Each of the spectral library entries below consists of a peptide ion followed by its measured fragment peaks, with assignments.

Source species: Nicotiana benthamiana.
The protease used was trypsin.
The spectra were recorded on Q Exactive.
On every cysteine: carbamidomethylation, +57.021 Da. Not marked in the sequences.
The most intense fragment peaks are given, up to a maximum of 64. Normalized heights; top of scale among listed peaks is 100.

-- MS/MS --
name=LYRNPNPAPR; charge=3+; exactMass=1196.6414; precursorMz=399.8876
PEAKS
84.045:13.5
84.081:63.6
85.011:7.7
86.097:94.4 = imm L/I
88.040:9.4
92.017:7.2
98.005:8.3
101.072:8.9
101.096:8.8
110.071:28.0
115.087:8.8
120.081:21.7
129.102:91.5
130.086:25.2
136.076:42.7 = imm Y
141.102:11.1
143.118:10.9
147.112:28.9
169.097:7.4
175.015:10.7
175.119:37.5 = y1
178.053:14.6
182.129:7.2
183.113:13.3
186.124:15.6
187.107:7.3
188.036:9.8
189.041:14.2
199.073:40.4
200.637:15.2
211.144:12.8
212.103:9.3
220.635:19.2 = y4(2+)
228.662:22.2
239.114:14.4
246.182:19.9
249.160:9.8 = a2
255.145:18.9 = y2-NH3
260.630:20.2
261.972:9.2
272.171:21.6 = y2
299.162:12.9
300.648:12.5
314.167:7.9 = b5-NH3(2+)
329.148:7.9
343.209:8.5 = y3
354.177:7.4
357.191:13.4
364.697:14.5
383.227:7.9
385.231:11.5
411.705:7.9
420.713:7.4
440.262:100.0 = y4
456.318:19.0
461.252:13.4 = y8(2+)
468.254:8.2
542.783:18.6 = y9(2+)
547.298:43.6 = b4
586.393:14.6
600.290:12.3
616.317:9.0
645.305:10.3
758.391:9.5 = b6
Confidence: very high

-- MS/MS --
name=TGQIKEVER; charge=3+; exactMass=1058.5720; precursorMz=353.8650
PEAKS
74.061:100.0 = a1
75.056:11.3
84.045:49.8 = imm E-H2O
84.081:22.0 = imm K-NH3
85.102:5.5
86.097:26.5 = imm L/I
88.040:2.3
101.071:14.1 = imm Q
102.055:5.1 = imm E
103.076:2.0
110.072:4.6
112.088:3.5 = imm R-NH3
113.071:7.0
115.051:2.7
116.071:3.2
120.081:2.0
129.067:4.5
129.102:56.2
130.086:3.9
131.081:15.5 = a2
141.066:8.2 = b2-H2O
147.113:3.8
158.093:4.8 = y1-NH3
159.077:12.4 = b2
169.061:10.1
175.119:22.3 = y1
176.103:2.2
183.113:2.4
186.087:52.5 = int. GQ
196.145:4.5
197.129:4.4
209.981:2.6
214.155:4.3
223.156:2.6
227.992:4.7
235.145:2.9
242.187:3.3 = int. IK
246.928:3.6
252.097:2.1
259.653:3.4
269.125:3.3 = b3-H2O
287.135:9.2 = b3
287.694:2.2
299.172:4.3 = int. GQI
304.161:13.2 = y2
322.175:6.5 = y5-NH3(2+)
330.688:17.4 = y5(2+)
378.224:2.4 = y6-H2O(2+)
387.228:11.4 = y6(2+)
403.230:21.7 = y3
442.254:14.6 = y7-H2O(2+)
442.747:24.0 = y7-NH3(2+)
462.250:9.4
470.763:5.9 = y8-H2O(2+)
471.255:7.6 = y8-NH3(2+)
479.770:66.3 = y8(2+)
482.262:2.6
514.264:5.0 = y4-H2O
532.198:2.8
532.273:40.8 = y4
556.310:2.2
608.377:3.2
660.368:38.7 = y5
773.452:19.7 = y6
Confidence: very high